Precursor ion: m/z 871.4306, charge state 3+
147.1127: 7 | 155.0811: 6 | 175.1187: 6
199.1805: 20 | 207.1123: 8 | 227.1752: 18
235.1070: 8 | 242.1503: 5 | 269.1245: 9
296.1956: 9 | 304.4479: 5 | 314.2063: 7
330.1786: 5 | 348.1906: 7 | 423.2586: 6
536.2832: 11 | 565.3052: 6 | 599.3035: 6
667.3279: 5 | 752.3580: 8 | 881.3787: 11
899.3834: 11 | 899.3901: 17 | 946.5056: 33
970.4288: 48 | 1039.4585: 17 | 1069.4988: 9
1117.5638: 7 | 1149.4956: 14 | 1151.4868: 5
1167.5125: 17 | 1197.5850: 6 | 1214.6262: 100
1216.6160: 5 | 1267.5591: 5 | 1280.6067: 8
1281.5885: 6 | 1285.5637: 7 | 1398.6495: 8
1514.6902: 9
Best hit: HGLEVSEM[Oxidation]AVSELPGNPNAVW[Trp->Kynurenin]TVR (toss-up)
Observed mass: 2611.270 Da
Peak assignments: y11 at 1214.6262; b9 at 970.4288; y8 at 946.5056; b8 at 899.3901; b5 at 536.2832; b8-H2O at 881.3787; PGN internal at 269.1245; b10 at 1069.4988; b7 at 752.3580; b13 at 1398.6495; b12 at 1285.5637; y10 at 1117.5638; y11-NH3 at 1197.5850; PG internal at 155.0811; y4 at 565.3052; y1 at 175.1187; y11-NH3(2+) at 599.3035; b12-H2O at 1267.5591

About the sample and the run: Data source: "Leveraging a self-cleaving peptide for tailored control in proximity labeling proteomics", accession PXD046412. The sample material stems from Homo sapiens. Sample conditions: material: cells; extract: streptavidin pull-down of biotinylated proteins. Cleavage enzyme: trypsin. Instrument for these spectra: Q Exactive HF. Fragment peaks have been charge-reduced to 1+ wherever their charge could be determined.